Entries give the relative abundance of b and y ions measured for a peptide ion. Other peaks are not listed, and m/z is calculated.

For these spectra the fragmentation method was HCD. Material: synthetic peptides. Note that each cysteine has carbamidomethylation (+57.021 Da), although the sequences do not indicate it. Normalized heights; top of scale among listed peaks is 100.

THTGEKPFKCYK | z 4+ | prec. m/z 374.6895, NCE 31
239.114 / 100 b2+,
421.715 / 84 y6++,
470.207 / 56 y3+,
745.370 / 50 y5+,
598.302 / 36 y4+,
526.226 / 36 b5+,
147.113 / 30 y1+,
842.423 / 29 y6+,
310.176 / 21 y2+,
281.479 / 21 y6+++,
578.795 / 15 y9++,
340.162 / 14 b3+,
485.763 / 11 y7++,
397.183 / 11 b4+,
629.318 / 8 y10++,
465.568 / 7 y11+++,
386.199 / 7 y9+++,
235.607 / 6 y3++,
373.189 / 6 y5++,
449.725 / 4 b8++

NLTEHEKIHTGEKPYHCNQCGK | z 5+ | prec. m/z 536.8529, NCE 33
582.240 / 100 y9++,
741.678 / 85 y18+++,
789.843 / 74 y13++,
610.279 / 65 y15+++,
739.319 / 62 y12++,
572.584 / 56 y14+++,
766.297 / 56 y6+,
364.165 / 50 y3+,
452.182 / 42 y7++,
204.134 / 41 y2+,
606.266 / 36 y5+,
695.991 / 31 y17+++,
228.134 / 30 b2+,
388.496 / 28 y9+++,
646.287 / 27 y10++,
858.372 / 25 y14++,
652.977 / 24 y16+++,
383.652 / 23 y6++,
492.223 / 22 y4+,
147.113 / 21 y1+,
493.215 / 21 y12+++,
903.356 / 20 y7+,
595.283 / 17 b5+,
784.692 / 16 y19+++,
1163.472 / 15 y9+

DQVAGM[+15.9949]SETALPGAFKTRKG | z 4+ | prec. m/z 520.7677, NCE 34
481.283 / 100 y9++,
244.093 / 39 b2+,
961.558 / 35 y9+,
623.867 / 23 y12++,
537.825 / 17 y10++,
573.343 / 11 y11++,
343.161 / 9 b3+,
864.505 / 8 y8+,
471.220 / 7 b5+,
736.446 / 6 y6+,
589.378 / 6 y5+,
461.283 / 6 y4+,
731.904 / 5 y14++,
432.756 / 5 y8++,
688.388 / 4 y13++,
807.484 / 3 y7+,
618.255 / 3 b6+,
404.245 / 2 y7++,
414.198 / 2 b4+,
321.191 / 2 y9+++,
368.727 / 2 y6++,
1074.642 / 2 y10+,
488.272 / 2 y14+++,
869.451 / 1 y17++,
360.235 / 1 y3+,
204.134 / 1 y2+,
705.287 / 1 b7+,
197.131 / 1 y5+++,
805.422 / 1 y15++,
537.284 / 1 y15+++,
459.261 / 1 y13+++

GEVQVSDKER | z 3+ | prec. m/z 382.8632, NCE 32
634.315 / 100 y5+,
733.384 / 95 y6+,
422.214 / 55 b8++,
432.257 / 54 y3+,
187.071 / 44 b2+,
317.661 / 36 y5++,
175.119 / 34 y1+,
367.196 / 19 y6++,
547.283 / 18 y4+,
304.162 / 13 y2+,
861.442 / 10 y7+,
480.759 / 10 y8++,
431.225 / 9 y7++,
274.145 / 7 y4++,
216.632 / 5 y3++,
414.198 / 3 b4+

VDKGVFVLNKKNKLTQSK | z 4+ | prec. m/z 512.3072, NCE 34
651.399 / 100 y11++,
594.857 / 73 y10++,
646.356 / 57 b6+,
463.251 / 56 y4+,
774.467 / 43 y13++,
611.375 / 41 y16+++,
700.933 / 39 y12++,
852.512 / 35 y15++,
234.145 / 34 y2+,
649.718 / 33 y17+++,
576.335 / 31 y5+,
537.835 / 25 y9++,
818.473 / 24 y7+,
499.287 / 23 b5+,
147.113 / 22 y1+,
946.568 / 21 y8+,
400.219 / 19 b4+,
745.424 / 19 b7+,
568.677 / 17 y15+++,
434.602 / 17 y11+++,
215.103 / 16 b2+,
473.788 / 15 y8++,
516.647 / 15 y13+++,
704.430 / 11 y6+,
362.203 / 11 y3+,
824.001 / 8 y14++,
467.624 / 7 y12+++,
343.198 / 7 b3+,
352.719 / 5 y6++,
323.682 / 5 b6++,
396.907 / 4 y10+++,
528.659 / 4 b14+++,
735.943 / 4 b13++,
490.965 / 4 b13+++,
1074.663 / 4 y9+,
409.740 / 4 y7++,
549.670 / 3 y14+++,
1188.706 / 3 y10+,
858.508 / 3 b8+,
1301.790 / 2 y11+

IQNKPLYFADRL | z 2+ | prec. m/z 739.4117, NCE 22
994.536 / 100 y8+,
618.840 / 25 y10++,
682.870 / 23 y11++,
242.150 / 22 b2+,
1236.674 / 21 y10+,
484.288 / 17 b4+,
356.193 / 16 b3+,
288.203 / 9 y2+,
673.864 / 9 b11++,
1122.631 / 7 y9+,
1190.620 / 6 b10+,
621.336 / 6 y5+,
784.399 / 6 y6+,
1004.556 / 4 b8+,
561.819 / 4 y9++,
857.488 / 4 b7+,
694.425 / 4 b6+,
474.267 / 3 y4+,
897.483 / 2 y7+,
403.230 / 1 y3+

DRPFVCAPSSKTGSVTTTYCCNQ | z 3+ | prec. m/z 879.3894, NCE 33
846.393 / 100 b7+,
147.076 / 80 y1+,
261.119 / 47 y2+,
272.135 / 45 b2+,
615.325 / 44 b5+,
421.150 / 35 y3+,
775.356 / 34 b6+,
1117.510 / 23 b10+,
1030.477 / 21 b9+,
581.181 / 20 y4+,
516.257 / 18 b4+,
845.914 / 14 b16++,
1245.604 / 12 b11+,
946.962 / 11 b18++,
673.830 / 8 b12++,
745.856 / 7 b14++,
795.391 / 7 b15++,
896.438 / 6 b17++,
744.244 / 6 y5+,
702.340 / 6 b13++

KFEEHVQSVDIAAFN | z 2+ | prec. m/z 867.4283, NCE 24
727.867 / 100 b13++,
801.402 / 60 b14++,
692.349 / 60 b12++,
280.129 / 30 y2+,
600.288 / 20 b10++,
656.830 / 19 b11++,
770.383 / 11 b6+,
422.203 / 10 y4+,
1312.653 / 9 b11+,
898.442 / 9 b7+,
1084.542 / 9 b9+,
351.166 / 9 y3+,
671.315 / 9 b5+,
133.061 / 9 y1+,
1454.727 / 7 b13+,
1383.690 / 7 b12+,
1199.569 / 6 b10+,
535.287 / 4 y5+,
650.314 / 4 y6+,
964.473 / 3 y9+,
985.474 / 2 b8+,
836.415 / 2 y8+,
534.256 / 2 b4+,
405.213 / 1 b3+,
1063.542 / 1 y10+,
542.775 / 1 b9++,
749.383 / 1 y7+

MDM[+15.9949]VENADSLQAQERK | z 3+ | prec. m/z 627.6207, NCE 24
694.842 / 100 y12++,
744.376 / 71 y13++,
875.407 / 54 y15++,
817.894 / 52 y14++,
630.321 / 30 y11++,
394.110 / 29 b3+,
147.113 / 17 y1+,
247.075 / 17 b2+,
631.352 / 13 y5+,
573.299 / 11 y10++,
480.267 / 11 y8++,
493.179 / 10 b4+,
759.411 / 7 y6+,
303.214 / 4 y2+,
537.781 / 4 y9++

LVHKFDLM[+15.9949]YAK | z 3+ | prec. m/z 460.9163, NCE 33
584.795 / 100 y9++,
147.113 / 55 y1+,
528.249 / 44 y4+,
903.428 / 41 y7+,
381.213 / 40 y3+,
218.150 / 36 y2+,
641.333 / 27 y5+,
1031.523 / 23 y8+,
516.265 / 22 y8++,
213.160 / 22 b2+,
350.219 / 16 b3+,
756.360 / 13 y6+,
370.708 / 8 b6++,
321.170 / 7 y5++,
264.628 / 7 y4++,
740.409 / 7 b6+,
500.768 / 5 b8++,
427.250 / 4 b7++,
478.314 / 3 b4+,
853.493 / 3 b7+,
625.382 / 2 b5+,
582.299 / 2 b9++,
313.195 / 1 b5++

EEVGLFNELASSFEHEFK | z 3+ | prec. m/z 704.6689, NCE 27
792.870 / 100 y13++,
877.923 / 95 y15++,
927.457 / 44 y16++,
259.092 / 35 b2+,
719.336 / 29 y12++,
1081.495 / 24 y9+,
849.412 / 22 y14++,
1010.458 / 21 y8+,
1194.579 / 10 y10+,
923.426 / 9 y7+,
294.181 / 8 y2+,
662.314 / 7 y11++,
597.793 / 6 y10++,
560.283 / 5 y4+,
836.394 / 5 y6+,
505.733 / 5 y8++,
1323.622 / 4 y11+,
358.161 / 4 b3+,
541.251 / 4 y9++,
147.113 / 4 y1+,
918.420 / 3 b8+,
423.224 / 3 y3+,
1437.664 / 3 y12+,
689.325 / 3 y5+,
991.978 / 2 y17++,
528.266 / 2 b5+,
462.217 / 2 y7++,
789.378 / 1 b7+,
415.182 / 1 b4+

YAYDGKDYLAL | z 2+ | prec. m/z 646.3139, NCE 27
1057.520 / 100 y9+,
235.108 / 91 b2+,
203.139 / 72 y2+,
1089.489 / 61 b9+,
894.457 / 60 y8+,
132.102 / 46 y1+,
976.405 / 38 b8+,
1160.526 / 25 b10+,
1128.557 / 22 y10+,
398.171 / 14 b3+,
779.430 / 13 y7+,
529.264 / 12 y9++,
513.198 / 10 b4+,
545.248 / 9 b9++

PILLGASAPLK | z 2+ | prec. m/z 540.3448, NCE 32
211.144 / 100 b2+,
869.545 / 93 y9+,
643.377 / 78 y7+,
357.250 / 68 y3+,
756.461 / 58 y8+,
324.228 / 58 b3+,
982.630 / 14 y10+,
428.287 / 10 y4+,
515.319 / 10 y5+,
147.113 / 9 y1+,
586.356 / 9 y6+,
437.312 / 6 b4+,
723.440 / 3 b8+,
260.197 / 3 y2+,
565.371 / 1 b6+,
494.334 / 1 b5+,
652.403 / 1 b7+,
378.734 / 1 y8++,
435.276 / 1 y9++,
820.493 / 1 b9+

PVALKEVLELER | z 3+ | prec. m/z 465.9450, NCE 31
659.372 / 100 y5+,
546.288 / 93 y4+,
600.353 / 86 y10++,
649.888 / 68 y11++,
887.483 / 54 y7+,
758.441 / 46 y6+,
508.293 / 46 y8++,
417.246 / 42 y3+,
197.128 / 39 b2+,
268.166 / 25 b3+,
564.835 / 21 y9++,
369.231 / 20 b7++,
175.119 / 20 y1+,
1015.578 / 17 y8+,
319.697 / 14 b6++,
381.250 / 14 b4+,
638.387 / 14 b6+,
304.162 / 13 y2+,
737.456 / 9 b7+,
330.190 / 6 y5++,
509.345 / 4 b5+,
425.773 / 4 b8++,
490.295 / 4 b9++,
1128.662 / 2 y9+,
209.126 / 1 y3++